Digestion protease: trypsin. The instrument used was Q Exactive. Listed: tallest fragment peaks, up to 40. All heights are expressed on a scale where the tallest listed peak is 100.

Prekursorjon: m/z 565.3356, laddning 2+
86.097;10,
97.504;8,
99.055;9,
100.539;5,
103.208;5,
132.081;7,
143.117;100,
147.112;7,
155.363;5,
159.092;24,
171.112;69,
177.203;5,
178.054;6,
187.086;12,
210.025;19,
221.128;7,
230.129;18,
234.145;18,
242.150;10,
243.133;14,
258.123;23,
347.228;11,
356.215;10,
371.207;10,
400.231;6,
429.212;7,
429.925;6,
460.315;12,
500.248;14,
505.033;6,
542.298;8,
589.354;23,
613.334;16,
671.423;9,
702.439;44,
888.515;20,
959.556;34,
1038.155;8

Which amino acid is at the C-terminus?
Lysine, K.

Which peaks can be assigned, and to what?
147.112 (y_1+ +K); 234.145 (y_2+ +S); 347.228 (y_3+ +L); 460.315 (y_4+ +L); 589.354 (y_5+ +E); 702.439 (y_6+ +I); 888.515 (y_7+ +W); 959.556 (y_8+ +A); 171.112 (b_2+ +AV); 242.150 (b_3+ +A); 143.117 (a_2+); 230.129 (internal AW-CO); 243.133 (internal IE); 258.123 (internal AW); 356.215 (internal IEL); 371.207 (internal AWI); 429.212 (internal WIE); 500.248 (internal AWIE); 542.298 (internal WIEL); 86.097 (imm(L/I)); 159.092 (imm(W))

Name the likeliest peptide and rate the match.
AVAWIELLSK [almost certain, 99%]

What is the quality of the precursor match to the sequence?
Computed m/z 565.3344, giving +2.1 ppm error.